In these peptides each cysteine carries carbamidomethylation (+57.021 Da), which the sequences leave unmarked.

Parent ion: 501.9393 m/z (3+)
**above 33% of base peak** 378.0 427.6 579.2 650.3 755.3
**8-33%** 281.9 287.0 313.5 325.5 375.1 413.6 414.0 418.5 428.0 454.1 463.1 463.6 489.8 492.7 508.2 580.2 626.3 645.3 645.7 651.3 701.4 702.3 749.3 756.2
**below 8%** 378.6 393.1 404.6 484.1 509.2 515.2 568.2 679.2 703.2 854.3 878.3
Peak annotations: 393.1 [y(3)+ +FVK]; 508.2 [y(4)+ +D]; 579.2 [y(5)+ +A]; 650.3 [y(6)+ +A]; 749.3 [y(7)+ +V]; 878.3 [y(8)+ +E]; 702.3 [y(13)++]; 287.0 [b(3)+ +TGK]; 626.3 [b(6)+ +PIE]; 313.5 [b(6)++]; 755.3 [b(7)+ +E]; 378.0 [b(7)++]; 854.3 [b(8)+ +V]; 427.6 [b(8)++]; 463.1 [b(9)++ +A]; 679.2 [b(13)++]; 454.1 [b(9)-H2O++]; 489.8 [b(10)-H2O++]; 375.1 [y(7)++ or y(3)-H2O+]; 509.2 [y(4)+ 13C]; 580.2 [y(5)+ 13C]; 651.3 [y(6)+ 13C]; 756.2 [b(7)+ 13C]
Possible identities:
* TGKPIEEVAADFVK - 0.99
Mods: none
Chemical formula: C68H110N16O22
Monoisotopic mass: 1502.7981 Da
Mass error: -1.3 ppm
Cleavages seen: 9 of 13
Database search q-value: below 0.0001
Order taken from the database: G2-K3, P4-E6, F12-V13

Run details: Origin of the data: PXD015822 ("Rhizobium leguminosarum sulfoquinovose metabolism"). Organism(s): Rhizobium cf. leguminosarum. Experimental condition: material: whole cell lysate; treatment: sulfoquinovose. The protease here was trypsin. Recorded with CID fragmentation (instrument: LTQ Orbitrap Elite). Fragments were measured at unit resolution, so match them within 0.5 m/z.